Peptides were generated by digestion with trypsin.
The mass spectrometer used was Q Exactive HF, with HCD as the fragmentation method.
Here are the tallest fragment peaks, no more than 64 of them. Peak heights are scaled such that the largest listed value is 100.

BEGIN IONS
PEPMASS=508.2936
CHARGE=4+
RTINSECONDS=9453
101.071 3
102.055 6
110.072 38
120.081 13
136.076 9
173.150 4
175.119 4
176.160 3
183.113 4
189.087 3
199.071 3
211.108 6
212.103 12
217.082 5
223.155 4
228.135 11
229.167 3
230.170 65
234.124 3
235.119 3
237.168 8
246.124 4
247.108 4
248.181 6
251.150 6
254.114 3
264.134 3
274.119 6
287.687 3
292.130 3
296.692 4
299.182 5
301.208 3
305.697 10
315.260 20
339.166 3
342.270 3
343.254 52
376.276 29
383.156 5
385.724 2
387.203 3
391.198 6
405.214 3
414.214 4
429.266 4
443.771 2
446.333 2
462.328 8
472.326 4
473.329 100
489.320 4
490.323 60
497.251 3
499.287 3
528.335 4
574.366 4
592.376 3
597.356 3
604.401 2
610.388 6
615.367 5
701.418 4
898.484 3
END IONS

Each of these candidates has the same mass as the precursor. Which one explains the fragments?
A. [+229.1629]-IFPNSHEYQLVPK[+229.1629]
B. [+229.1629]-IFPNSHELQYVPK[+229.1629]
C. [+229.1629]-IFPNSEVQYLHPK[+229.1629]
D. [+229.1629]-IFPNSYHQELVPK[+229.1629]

C, that is, [+229.1629]-IFPNSEVQYLHPK[+229.1629]. Matching b and y ions: 6 for A, 6 for B, 9 for C and 6 for D.

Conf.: almost certain
Assigned peaks: y2+ = 473.329 | whole tag = 230.170 | b2+ = 490.323 | b1+ = 343.254 | imm(H) = 110.072 | y1+ = 376.276 | a1+ = 315.260 | imm(F) = 120.081 | internal PN = 212.103 | internal VQ = 228.135 | y3++ = 305.697 | imm(Y) = 136.076 | y2++ = 237.168 | a2+ = 462.328 | internal LH = 251.150 | imm(E) = 102.055 | internal VQY = 391.198 | y3+ = 610.388 | internal SE = 217.082 | b4+ = 701.418 | internal YLH = 414.214 | internal LH-CO = 223.155 | internal SE-CO = 189.087 | internal SE-H2O = 199.071 | y6-NH3++ = 499.287 | y3-H2O+ = 592.376 | internal QYL = 405.214 | internal QY-CO = 264.134 | internal QY = 292.130 | imm(Q) = 101.071 | internal HP = 235.119 | y5++ = 443.771